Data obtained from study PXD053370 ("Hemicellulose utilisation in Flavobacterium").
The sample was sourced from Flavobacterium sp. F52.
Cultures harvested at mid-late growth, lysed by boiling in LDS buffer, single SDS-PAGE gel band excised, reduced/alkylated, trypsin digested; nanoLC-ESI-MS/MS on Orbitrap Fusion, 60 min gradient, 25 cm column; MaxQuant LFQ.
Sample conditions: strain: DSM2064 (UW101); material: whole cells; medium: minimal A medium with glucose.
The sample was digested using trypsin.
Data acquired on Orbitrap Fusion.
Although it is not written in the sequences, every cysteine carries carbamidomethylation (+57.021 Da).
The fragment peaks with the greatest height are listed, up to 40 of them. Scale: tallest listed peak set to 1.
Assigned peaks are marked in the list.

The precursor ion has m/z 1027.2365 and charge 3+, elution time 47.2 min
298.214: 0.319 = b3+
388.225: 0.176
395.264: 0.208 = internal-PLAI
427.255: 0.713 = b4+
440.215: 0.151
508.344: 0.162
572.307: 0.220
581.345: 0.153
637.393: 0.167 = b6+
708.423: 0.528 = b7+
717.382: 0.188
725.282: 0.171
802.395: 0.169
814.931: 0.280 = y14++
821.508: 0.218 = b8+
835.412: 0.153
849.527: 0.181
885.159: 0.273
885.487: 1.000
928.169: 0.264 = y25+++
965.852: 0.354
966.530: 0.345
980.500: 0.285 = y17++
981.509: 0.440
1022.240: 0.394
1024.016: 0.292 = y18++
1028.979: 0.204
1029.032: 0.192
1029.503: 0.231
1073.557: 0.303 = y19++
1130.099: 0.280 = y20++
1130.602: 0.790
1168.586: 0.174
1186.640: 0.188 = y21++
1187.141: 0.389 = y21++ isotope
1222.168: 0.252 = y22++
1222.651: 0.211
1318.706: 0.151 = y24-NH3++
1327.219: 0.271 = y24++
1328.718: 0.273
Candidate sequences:
  AILEPLAILVSPYAPHIAEELWAQLGHK	good
Elemental formula: C146H227N35O38 | Bonds covered: 9 of 27 | Observed mass: 3078.688 Da | Stretches of unproven order: A1-L3, P5-L6, P12-A14, P15-K28